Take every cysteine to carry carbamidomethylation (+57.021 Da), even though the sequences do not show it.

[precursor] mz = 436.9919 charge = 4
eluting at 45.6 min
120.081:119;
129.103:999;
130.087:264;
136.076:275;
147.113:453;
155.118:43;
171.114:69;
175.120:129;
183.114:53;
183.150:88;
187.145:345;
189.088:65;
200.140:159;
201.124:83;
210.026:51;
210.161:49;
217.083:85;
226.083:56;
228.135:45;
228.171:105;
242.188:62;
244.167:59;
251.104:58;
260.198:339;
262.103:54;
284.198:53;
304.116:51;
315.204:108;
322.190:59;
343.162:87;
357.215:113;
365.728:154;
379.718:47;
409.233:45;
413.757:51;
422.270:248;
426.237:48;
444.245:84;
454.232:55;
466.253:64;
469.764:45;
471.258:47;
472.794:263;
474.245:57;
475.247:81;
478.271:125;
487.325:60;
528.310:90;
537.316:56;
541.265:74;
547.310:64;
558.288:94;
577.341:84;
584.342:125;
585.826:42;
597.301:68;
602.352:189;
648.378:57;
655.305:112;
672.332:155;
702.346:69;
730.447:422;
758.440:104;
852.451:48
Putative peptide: KVSENNETIKDNILK
Probability: 0.99
Close rivals: none
PTMs: none | Formula: C74H129N21O27 | Calculated mass: 1743.9367 Da | Error: +1.0 ppm | Backbone bonds with an ion: 13 of 14 | Protein match: NK-tumor recognition protein (NKTR, P30414) | Protein positions: 1043-1057
Fragment matches: {"y1-H2O": 129.10, "y1-NH3": 130.09, "y1": 147.11, "y3 2+": 187.15, "internal-SE-CO": 189.09, "internal-NI-CO": 200.14, "b2-H2O": 210.16, "internal-SE": 217.08, "internal-NI": 228.14, "b2": 228.17, "y2-H2O": 242.19, "y4 2+": 244.17, "y2": 260.20, "b3": 315.20, "internal-DNI": 343.16, "y6-NH3 2+": 357.22, "y6 2+": 365.73, "y7-NH3 2+": 413.76, "y7 2+": 422.27, "b4-H2O": 426.24, "b4": 444.25, "internal-IKDN": 471.26, "y8 2+": 472.79, "y4": 487.33, "y9-H2O 2+": 528.31, "y9 2+": 537.32, "b5-NH3": 541.27, "b5": 558.29, "y5-H2O": 584.34, "y10-NH3 2+": 585.83, "y5": 602.35, "b6-NH3": 655.31, "b6": 672.33, "y6": 730.45}

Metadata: The sample was prepared from Homo sapiens. Experimental condition: strain: A375 melanoma cell line; material: cells; extract: streptavidin enrichment of biotinylated proteins. The protein sample was treated with trypsin for digestion. Data were collected with HCD fragmentation on Q Exactive.